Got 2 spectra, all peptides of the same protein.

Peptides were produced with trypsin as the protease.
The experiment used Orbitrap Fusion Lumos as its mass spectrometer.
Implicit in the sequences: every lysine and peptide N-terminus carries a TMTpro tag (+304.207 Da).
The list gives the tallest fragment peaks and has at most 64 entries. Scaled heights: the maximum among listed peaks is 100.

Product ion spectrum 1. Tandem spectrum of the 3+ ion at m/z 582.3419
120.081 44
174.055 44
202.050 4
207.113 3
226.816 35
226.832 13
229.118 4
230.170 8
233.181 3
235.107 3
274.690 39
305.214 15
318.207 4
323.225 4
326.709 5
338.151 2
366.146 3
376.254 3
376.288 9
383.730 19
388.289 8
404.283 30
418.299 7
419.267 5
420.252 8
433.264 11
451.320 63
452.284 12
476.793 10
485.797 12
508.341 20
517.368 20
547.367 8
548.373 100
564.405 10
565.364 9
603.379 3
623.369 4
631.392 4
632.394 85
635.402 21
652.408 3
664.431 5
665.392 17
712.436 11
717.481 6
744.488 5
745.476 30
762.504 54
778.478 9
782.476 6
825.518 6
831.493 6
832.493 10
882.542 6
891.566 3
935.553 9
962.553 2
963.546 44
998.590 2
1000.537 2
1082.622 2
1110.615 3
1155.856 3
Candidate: VIDLW(diox)FSPK
Estimated probability: 0.90
Explained peaks:
- 451.320: y1
- 548.373: y2
- 274.690: y2++
- 635.402: y3
- 318.207: y3++
- 782.476: y4
- 1000.537: y5
- 404.283: b1
- 517.368: b2
- 632.394: b3
- 745.476: b4
- 963.546: b5
- 1110.615: b6
- 376.288: a1
- 717.481: a4
- 935.553: a5
- 1082.622: a6
- 207.113: internal FS-CO
- 229.118: internal ID
- 235.107: internal FS
- 338.151: internal W(diox)F-CO
- 366.146: internal W(diox)F
- 120.081: imm F
- 305.214: intact tag

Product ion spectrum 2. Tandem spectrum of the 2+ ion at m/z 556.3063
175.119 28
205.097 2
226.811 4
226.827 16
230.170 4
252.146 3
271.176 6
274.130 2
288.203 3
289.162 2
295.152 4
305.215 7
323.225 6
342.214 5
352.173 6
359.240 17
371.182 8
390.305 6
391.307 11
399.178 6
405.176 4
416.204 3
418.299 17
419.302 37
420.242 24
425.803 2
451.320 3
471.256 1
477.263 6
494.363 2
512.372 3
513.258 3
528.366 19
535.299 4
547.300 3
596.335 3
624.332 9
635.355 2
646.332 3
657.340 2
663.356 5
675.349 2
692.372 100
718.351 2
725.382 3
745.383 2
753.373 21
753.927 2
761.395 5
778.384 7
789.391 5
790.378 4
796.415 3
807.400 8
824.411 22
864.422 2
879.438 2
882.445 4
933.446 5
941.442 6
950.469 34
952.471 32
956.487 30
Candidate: N(deam)GFEALR
Estimated probability: 0.99
Explained peaks:
- 175.119: y1
- 288.203: y2
- 359.240: y3
- 635.355: y5
- 692.372: y6
- 420.242: b1
- 477.263: b2
- 624.332: b3
- 753.373: b4
- 824.411: b5
- 271.176: y2-NH3
- 342.214: y3-NH3
- 471.256: y4-NH3
- 675.349: y6-NH3
- 596.335: a3
- 725.382: a4
- 796.415: a5
- 547.300: p-H2O++
- 205.097: internal GF
- 405.176: internal GFEA
- 305.215: intact tag

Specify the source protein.
EF-hand domain-containing protein (Bd2723, Q6MJP7).

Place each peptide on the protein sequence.
NGFEALR (284-290), VIDLWFSPK (374-382).

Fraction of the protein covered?
16 out of 384 residues (4%).